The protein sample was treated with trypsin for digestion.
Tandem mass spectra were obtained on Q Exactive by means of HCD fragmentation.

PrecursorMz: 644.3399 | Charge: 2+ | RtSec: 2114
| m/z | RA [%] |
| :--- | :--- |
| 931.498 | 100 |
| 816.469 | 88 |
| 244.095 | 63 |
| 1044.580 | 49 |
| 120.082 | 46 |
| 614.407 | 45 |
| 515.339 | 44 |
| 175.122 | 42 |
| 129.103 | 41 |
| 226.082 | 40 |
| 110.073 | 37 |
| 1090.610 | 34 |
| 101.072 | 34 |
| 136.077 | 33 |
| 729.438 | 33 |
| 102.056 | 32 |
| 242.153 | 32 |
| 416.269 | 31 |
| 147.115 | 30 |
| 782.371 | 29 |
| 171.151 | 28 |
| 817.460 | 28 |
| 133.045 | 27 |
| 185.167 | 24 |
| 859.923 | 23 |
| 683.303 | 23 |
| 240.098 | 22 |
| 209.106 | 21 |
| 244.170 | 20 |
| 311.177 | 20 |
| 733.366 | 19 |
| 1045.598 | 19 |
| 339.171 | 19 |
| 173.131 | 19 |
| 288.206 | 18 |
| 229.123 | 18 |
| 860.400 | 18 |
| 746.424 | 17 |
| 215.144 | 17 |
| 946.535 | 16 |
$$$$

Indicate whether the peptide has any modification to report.
No, none.

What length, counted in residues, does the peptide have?
Residue count: 11.

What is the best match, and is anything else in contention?
ENLDSDVVQLR (prob. 0.99)

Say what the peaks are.
immonium Q (101.072); a1+ (102.056); y1+ (175.122); b2-H2O+ (226.082); internal-LD (229.123); internal-QL (242.153); b2+ (244.095); y2+ (288.206); b3-H2O+ (339.171); y3+ (416.269); y4+ (515.339); y5+ (614.407); y6+ (729.438); y7+ (816.469); y8+ (931.498); y9+ (1044.580)

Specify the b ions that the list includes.
b2.

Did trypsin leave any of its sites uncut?
No missed sites.

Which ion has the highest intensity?
Peak at m/z 931.498, assigned y8+: the last 8 residues (DSDVVQLR), charge 1+.

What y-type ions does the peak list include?
y1, y2, y3, y4, y5, y6, y7, y8 and y9.